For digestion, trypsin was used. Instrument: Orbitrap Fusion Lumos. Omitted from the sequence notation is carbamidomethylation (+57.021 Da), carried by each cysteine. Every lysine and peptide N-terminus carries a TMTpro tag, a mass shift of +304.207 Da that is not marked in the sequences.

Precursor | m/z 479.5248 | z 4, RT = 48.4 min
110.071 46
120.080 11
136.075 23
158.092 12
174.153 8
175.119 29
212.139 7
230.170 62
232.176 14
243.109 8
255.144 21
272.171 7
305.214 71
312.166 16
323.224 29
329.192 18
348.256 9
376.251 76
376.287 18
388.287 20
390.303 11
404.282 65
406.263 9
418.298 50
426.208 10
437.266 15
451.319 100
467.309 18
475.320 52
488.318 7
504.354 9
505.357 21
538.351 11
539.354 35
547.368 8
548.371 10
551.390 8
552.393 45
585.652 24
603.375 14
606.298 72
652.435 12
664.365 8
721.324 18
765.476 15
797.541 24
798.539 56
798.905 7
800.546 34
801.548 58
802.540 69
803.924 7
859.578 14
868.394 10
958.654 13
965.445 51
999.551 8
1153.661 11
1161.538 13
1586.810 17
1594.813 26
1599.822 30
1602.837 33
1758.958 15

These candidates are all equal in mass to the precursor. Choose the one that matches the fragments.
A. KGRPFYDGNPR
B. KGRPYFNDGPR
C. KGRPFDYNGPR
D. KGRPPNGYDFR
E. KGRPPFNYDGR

KGRPFDYNGPR, choice C. Counting the matched b and y ions gives 5 for A, 5 for B, 8 for C, 3 for D and 3 for E.

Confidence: 0.99
Assigned peaks:
m/z 120.080: imm. F
m/z 136.075: imm. Y
m/z 158.092: y_1-NH3
m/z 175.119: y_1
m/z 255.144: y_2-NH3
m/z 272.171: y_2
m/z 305.214: intact tag
m/z 312.166: y_3-NH3
m/z 329.192: y_3
m/z 426.208: y_4-NH3
m/z 437.266: b_6 3+
m/z 467.309: b_3-NH3 2+
m/z 606.298: y_5
m/z 721.324: y_6
m/z 868.394: y_7
m/z 965.445: y_8
m/z 1161.538: y_10-NH3